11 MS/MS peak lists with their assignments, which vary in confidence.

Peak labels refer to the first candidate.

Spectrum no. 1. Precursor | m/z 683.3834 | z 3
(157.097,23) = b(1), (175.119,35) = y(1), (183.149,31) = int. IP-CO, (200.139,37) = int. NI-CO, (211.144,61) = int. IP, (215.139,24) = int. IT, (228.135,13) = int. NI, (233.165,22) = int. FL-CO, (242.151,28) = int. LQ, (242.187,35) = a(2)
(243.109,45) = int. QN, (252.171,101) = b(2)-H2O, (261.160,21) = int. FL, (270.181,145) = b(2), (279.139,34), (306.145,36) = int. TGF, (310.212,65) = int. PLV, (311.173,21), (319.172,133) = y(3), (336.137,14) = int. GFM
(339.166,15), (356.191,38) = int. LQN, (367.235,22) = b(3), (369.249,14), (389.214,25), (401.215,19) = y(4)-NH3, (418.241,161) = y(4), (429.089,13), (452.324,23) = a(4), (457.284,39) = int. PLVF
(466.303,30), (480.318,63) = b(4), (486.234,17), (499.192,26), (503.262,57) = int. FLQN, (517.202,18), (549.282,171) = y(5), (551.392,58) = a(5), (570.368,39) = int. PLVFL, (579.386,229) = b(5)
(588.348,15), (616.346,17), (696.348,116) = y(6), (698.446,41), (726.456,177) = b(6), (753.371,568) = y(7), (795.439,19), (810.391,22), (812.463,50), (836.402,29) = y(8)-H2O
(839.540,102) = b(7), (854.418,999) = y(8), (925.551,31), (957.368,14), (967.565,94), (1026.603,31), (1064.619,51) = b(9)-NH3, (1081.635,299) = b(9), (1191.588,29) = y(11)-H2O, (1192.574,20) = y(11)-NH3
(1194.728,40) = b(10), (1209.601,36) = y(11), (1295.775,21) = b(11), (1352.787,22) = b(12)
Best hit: (fo)-KIPLVFLQNITGFMVGSR - very likely, 85%
Formula: C95H154N24O24S | Backbone bonds with an ion: 15 of 17

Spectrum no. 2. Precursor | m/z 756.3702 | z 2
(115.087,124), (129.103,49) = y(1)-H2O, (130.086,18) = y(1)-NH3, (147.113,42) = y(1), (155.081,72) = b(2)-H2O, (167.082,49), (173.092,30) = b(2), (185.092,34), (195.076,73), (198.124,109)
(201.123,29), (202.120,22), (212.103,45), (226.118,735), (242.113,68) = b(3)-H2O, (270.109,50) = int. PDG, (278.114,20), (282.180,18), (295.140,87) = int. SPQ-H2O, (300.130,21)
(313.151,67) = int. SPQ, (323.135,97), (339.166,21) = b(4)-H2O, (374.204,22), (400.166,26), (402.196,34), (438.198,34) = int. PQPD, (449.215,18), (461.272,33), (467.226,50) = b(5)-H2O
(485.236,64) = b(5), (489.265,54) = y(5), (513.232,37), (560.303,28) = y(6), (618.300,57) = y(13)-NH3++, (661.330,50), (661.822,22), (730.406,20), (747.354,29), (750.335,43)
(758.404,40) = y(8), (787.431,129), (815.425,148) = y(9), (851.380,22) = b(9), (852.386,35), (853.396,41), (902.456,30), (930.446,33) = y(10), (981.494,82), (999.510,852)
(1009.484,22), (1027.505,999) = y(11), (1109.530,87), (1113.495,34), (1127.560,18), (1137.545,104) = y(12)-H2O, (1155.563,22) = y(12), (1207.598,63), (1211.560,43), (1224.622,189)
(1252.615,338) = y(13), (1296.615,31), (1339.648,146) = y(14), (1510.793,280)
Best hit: ATSPQPDGPTAGGS(fo)LK - very likely, 85%
Formula: C63H102N18O25 | Backbone bonds with an ion: 11 of 15

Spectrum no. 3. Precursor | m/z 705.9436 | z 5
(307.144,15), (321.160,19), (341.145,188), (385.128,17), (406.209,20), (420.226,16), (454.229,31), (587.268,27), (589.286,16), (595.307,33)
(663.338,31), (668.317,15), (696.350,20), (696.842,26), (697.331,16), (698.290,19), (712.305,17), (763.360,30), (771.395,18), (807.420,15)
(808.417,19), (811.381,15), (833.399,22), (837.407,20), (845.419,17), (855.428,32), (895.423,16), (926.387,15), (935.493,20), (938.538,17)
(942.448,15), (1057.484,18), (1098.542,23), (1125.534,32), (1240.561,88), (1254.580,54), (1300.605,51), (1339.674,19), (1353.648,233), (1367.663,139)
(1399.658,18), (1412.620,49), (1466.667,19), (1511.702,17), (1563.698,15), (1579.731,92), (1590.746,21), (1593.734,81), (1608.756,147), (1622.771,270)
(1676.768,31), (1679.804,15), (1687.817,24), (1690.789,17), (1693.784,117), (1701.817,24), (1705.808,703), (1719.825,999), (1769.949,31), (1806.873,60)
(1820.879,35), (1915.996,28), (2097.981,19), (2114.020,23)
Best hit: no reliable match

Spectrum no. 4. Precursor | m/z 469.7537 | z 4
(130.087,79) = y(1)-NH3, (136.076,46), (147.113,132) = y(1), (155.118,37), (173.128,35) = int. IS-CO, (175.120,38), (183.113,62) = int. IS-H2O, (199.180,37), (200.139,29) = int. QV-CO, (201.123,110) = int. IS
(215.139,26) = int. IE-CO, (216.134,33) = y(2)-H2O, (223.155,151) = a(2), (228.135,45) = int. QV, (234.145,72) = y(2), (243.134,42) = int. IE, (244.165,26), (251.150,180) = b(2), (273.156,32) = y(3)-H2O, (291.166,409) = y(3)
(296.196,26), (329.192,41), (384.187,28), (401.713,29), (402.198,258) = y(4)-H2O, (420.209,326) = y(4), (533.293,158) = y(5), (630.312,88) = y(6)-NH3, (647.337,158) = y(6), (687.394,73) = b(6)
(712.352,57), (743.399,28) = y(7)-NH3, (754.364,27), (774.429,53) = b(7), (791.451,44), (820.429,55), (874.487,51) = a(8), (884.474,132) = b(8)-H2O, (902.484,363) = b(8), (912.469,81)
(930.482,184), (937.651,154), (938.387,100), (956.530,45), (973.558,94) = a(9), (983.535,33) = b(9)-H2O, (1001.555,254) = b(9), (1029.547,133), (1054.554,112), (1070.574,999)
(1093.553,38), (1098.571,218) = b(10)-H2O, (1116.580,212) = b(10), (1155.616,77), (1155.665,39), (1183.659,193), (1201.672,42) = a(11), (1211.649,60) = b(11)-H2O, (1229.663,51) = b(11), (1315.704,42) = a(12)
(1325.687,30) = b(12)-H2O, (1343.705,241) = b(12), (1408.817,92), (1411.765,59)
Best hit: HISLVHSQVS(fo)LNIEGSK - toss-up, 55%; alternatively HISLVHS(fo)QVSLNIEGSK - long shot, 30%
The doubt is over which residue is modified.

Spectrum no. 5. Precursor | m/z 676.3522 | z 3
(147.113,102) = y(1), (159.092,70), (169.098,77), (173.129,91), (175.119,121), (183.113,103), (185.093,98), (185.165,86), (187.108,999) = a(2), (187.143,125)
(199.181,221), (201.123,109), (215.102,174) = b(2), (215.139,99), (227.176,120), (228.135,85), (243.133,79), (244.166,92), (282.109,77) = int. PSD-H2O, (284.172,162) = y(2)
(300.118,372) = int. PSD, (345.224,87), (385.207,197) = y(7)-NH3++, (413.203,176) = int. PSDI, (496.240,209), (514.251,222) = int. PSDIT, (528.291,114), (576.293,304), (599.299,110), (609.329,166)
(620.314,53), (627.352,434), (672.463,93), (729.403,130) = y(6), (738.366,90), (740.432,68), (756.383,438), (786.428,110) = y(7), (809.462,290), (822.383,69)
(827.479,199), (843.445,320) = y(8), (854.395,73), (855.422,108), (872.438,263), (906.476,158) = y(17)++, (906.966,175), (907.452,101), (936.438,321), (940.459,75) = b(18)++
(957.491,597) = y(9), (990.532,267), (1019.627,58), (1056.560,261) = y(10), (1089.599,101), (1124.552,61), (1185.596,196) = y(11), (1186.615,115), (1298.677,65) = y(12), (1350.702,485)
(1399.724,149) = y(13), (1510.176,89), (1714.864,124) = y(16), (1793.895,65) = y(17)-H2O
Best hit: DVPSDITIEVNGGNFALHK at M+1 - near certain, 99%
Formula: C89H140N24O30 | Backbone bonds with an ion: 12 of 18 | Protein match: BTB/POZ domain-containing protein At5g48800 (At5g48800, Q9FKB6)

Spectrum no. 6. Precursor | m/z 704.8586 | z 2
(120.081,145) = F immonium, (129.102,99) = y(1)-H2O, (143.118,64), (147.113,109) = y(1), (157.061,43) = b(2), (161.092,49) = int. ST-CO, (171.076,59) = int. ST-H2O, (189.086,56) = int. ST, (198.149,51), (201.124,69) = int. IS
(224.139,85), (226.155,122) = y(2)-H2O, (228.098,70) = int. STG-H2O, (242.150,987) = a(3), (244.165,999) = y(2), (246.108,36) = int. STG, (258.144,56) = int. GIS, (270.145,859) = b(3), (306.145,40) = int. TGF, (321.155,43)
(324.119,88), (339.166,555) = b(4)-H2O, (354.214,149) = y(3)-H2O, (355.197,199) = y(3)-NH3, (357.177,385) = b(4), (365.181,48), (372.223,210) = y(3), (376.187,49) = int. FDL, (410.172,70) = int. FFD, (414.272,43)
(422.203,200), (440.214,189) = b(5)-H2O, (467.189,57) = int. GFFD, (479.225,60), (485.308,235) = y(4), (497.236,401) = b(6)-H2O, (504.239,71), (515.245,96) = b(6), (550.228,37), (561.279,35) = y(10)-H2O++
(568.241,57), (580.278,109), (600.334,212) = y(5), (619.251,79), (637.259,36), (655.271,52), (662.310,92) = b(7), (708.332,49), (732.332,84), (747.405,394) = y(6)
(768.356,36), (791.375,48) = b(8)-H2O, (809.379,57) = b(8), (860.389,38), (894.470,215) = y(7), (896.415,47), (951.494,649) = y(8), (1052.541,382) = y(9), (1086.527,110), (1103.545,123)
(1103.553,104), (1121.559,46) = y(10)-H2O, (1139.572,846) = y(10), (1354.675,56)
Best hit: (fo)-AGISTGFFDLQPK - very likely, 90%
Formula: C65H97N15O20 | Backbone bonds with an ion: 11 of 12

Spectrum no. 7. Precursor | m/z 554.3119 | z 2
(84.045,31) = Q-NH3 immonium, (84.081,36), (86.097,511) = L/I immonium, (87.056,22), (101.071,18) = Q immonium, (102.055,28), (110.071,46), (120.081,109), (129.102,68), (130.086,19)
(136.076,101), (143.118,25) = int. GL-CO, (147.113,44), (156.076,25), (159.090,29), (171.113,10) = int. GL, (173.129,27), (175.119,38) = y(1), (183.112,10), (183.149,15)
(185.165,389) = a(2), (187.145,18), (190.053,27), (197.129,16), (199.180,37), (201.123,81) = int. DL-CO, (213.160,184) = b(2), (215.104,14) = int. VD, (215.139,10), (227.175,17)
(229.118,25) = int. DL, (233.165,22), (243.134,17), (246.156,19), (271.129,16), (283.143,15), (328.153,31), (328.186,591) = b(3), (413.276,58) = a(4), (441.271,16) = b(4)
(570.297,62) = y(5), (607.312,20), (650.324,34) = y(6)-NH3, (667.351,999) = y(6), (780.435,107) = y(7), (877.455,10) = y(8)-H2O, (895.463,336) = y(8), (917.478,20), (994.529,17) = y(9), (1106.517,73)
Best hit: LVDLPGLD(-h2o)QR - very likely, 85%
Formula: C49H82N14O15 | Backbone bonds with an ion: 6 of 9

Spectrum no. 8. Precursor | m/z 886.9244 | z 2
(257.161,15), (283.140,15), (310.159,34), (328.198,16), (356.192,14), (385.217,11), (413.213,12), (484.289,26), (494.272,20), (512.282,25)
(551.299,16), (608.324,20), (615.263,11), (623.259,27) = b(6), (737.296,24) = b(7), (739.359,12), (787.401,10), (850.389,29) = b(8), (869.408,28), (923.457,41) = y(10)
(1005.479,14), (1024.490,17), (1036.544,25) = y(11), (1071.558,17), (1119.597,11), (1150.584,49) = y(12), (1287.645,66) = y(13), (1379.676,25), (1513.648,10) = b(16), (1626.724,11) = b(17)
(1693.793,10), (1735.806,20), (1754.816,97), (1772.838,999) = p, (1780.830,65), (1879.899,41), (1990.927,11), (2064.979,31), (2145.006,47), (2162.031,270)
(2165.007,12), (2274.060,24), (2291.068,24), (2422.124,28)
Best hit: C(pyrocam)VGSVHNLGNGGTYGGLK - long shot, 35%

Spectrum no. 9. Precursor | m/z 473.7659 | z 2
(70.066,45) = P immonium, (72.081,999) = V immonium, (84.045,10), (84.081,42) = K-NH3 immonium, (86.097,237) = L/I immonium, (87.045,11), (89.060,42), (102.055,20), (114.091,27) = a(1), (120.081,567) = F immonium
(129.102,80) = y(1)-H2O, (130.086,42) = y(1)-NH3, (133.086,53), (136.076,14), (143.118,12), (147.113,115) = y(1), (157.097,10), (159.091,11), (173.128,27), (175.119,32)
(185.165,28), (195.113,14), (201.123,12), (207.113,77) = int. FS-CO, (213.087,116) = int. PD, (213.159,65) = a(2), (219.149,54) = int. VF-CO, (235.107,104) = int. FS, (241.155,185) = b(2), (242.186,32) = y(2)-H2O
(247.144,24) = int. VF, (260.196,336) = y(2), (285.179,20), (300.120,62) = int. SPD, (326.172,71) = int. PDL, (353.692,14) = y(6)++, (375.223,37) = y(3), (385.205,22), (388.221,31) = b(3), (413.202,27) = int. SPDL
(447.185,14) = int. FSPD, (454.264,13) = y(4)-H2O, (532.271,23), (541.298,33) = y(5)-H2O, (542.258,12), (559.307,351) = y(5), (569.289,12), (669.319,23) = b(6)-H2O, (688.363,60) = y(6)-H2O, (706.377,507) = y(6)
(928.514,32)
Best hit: (fo)-IVFSPDLK - very likely, 85%
Formula: C45H71N9O13 | Backbone bonds with an ion: 5 of 7

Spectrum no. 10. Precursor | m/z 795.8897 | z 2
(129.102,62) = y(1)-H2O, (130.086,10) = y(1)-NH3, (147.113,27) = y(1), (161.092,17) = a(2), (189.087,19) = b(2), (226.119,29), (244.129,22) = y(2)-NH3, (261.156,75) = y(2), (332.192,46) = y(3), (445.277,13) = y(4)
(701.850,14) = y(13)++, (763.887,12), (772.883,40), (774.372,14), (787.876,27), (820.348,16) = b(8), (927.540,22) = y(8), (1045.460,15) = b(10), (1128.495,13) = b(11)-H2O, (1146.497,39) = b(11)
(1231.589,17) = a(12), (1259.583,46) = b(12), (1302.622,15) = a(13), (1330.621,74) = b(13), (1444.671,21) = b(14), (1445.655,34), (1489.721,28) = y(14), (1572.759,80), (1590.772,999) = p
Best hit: TSSSS(fo)ADRPQTLANK - long shot, 30%; alternatively TSS(fo)SSADRPQTLANK - long shot, 30%; alternatively TSSS(fo)SADRPQTLANK - long shot, 25%
The doubt is over which residue is modified.

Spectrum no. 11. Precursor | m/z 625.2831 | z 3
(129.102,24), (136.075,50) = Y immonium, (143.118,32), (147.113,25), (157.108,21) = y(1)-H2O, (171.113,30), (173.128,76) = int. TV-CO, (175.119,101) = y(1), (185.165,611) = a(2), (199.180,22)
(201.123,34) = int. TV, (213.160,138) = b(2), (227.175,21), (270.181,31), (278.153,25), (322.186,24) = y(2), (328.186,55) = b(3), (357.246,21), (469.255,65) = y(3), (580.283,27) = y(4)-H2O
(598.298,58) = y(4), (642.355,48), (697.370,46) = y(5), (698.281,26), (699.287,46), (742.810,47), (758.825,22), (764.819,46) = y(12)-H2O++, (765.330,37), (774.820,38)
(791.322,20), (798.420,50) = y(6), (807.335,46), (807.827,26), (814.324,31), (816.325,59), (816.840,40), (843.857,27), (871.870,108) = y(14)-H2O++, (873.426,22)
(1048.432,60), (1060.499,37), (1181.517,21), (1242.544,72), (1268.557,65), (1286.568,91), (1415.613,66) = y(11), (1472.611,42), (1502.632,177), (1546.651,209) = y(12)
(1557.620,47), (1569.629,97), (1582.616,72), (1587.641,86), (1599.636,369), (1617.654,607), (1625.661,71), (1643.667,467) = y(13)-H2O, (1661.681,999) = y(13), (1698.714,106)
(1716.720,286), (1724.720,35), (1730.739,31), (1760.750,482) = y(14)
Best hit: LVDMESSYLTVEFFR with a calcium ion in place of two protons (+37.947 Da); the site is not settled - very likely, 90%
Protein match: Phragmoplastin DRP1C (DRP1C, Q8LF21)

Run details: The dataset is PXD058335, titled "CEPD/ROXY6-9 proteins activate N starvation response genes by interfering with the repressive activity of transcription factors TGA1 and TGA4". Species of origin: Arabidopsis thaliana. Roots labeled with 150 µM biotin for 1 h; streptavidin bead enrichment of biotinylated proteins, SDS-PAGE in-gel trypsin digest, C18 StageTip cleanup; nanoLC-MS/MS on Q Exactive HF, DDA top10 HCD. The peptides result from digestion with trypsin. Analysis was carried out on Q Exactive HF. Fragments with a clear isotope pattern were recalculated as singly charged ions.